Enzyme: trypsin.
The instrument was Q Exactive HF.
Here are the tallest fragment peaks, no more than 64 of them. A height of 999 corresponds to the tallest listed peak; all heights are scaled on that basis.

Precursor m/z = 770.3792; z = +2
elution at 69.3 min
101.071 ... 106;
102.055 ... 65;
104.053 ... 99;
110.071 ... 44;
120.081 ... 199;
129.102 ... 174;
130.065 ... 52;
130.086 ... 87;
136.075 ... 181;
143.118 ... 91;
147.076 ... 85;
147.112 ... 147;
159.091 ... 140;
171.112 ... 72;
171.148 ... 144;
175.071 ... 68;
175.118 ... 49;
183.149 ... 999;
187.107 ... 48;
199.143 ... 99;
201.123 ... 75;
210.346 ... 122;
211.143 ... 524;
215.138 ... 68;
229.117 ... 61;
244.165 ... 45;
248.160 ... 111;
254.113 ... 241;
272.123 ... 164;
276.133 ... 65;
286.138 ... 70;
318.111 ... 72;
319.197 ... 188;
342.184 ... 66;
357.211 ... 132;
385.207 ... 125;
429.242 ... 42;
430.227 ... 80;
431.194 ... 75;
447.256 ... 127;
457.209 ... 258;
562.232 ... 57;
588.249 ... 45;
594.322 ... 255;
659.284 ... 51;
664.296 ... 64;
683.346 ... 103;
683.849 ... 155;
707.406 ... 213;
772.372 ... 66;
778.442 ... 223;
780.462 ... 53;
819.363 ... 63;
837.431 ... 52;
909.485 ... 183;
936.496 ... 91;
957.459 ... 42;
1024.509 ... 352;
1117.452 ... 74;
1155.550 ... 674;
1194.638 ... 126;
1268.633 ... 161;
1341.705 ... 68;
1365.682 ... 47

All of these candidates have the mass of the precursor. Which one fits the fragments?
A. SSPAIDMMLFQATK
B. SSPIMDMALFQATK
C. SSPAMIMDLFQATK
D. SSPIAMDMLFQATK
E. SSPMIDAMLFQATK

The answer is B.

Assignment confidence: high, 99%
Fragment ions:
ion	m/z
y1	147.112
y2	248.160
y3	319.197
y4	447.256
y5	594.322
y6	707.406
y7	778.442
y8	909.485
y9	1024.509
y10	1155.550
y11	1268.633
y12	1365.682
y12^2+	683.346
b2	175.071
b3	272.123
b4	385.207
y1-18	129.102
y1-17	130.086
y4-18	429.242
y4-17	430.227
b3-18	254.113
a2	147.076
a4	357.211
internal-PI-28	183.149
internal-PI	211.143
internal-FQ	276.133
internal-DMA	318.111
internal-PIM	342.184
internal-DMAL	431.194
internal-PIMD	457.209
internal-PIMDM	588.249
internal-PIMDMA	659.284
immonium Q	101.071
immonium M	104.053
immonium F	120.081
y12^2+ isotope	683.849